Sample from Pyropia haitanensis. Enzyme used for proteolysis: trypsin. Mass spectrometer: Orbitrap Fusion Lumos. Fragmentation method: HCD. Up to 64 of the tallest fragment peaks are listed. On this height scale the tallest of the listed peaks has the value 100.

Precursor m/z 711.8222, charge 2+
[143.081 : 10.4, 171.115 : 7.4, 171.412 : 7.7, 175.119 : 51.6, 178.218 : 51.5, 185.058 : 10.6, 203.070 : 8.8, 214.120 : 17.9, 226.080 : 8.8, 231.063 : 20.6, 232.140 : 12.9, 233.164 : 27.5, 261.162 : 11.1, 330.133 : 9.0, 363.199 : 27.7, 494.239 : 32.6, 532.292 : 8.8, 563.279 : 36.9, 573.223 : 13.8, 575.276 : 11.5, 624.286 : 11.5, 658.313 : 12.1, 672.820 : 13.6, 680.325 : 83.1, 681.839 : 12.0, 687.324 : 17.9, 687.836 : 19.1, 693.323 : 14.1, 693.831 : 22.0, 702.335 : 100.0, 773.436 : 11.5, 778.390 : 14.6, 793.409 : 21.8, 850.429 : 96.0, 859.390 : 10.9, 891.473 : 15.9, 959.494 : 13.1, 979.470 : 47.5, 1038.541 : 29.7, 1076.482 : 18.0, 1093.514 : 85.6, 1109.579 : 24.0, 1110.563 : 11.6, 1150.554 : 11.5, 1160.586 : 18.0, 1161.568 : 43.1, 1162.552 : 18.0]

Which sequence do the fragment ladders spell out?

The precursor m/z of 711.8222 at charge 2+ translates to a neutral mass of 1421.630 Da.

For the y series, read from the C-terminus and start from water plus a proton (19.018):
y1 175.119: +156.101 = R
y3 363.199: +188.080 = maybe G + M, or S + T; order not shown
y4 494.239: +131.040 = M
y5 680.325: +186.086 = W
y6 793.409: +113.084 = L/I
y7 850.429: +57.020 = G
y8 979.470: +129.041 = E
y9 1093.514: +114.044 = N
The gap from the last y ion to the whole peptide (MH+) is 329.12, which corresponds to an unassigned stretch

b ions: N-terminus first, starting mass one proton (1.007):
b2 231.063: +230.056 = possibly D + D
b3 330.133: +99.070 = V
b5 573.223: +243.090 = maybe D + Q, or E + N, or G + W; order not shown

These steps get as far as <gap 230.056>VNEGLWM<gap 188.080>R, leaving the gaps open. Read L as L or I.

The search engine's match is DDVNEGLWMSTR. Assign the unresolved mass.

230.056: DD, 230.054 by calculation
188.080: ST, 188.080 by calculation
Peptide mass: 1421.625 Da (calculated).

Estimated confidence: 99%
Peak labels: y1 at 175.119, y3 at 363.199, y4 at 494.239, y5 at 680.325, y6 at 793.409, y7 at 850.429, y8 at 979.470, y9 at 1093.514, b2 at 231.063, b3 at 330.133, b5 at 573.223, y9-NH3 at 1076.482, a2 at 203.070, int. GL at 171.115, int. VN at 214.120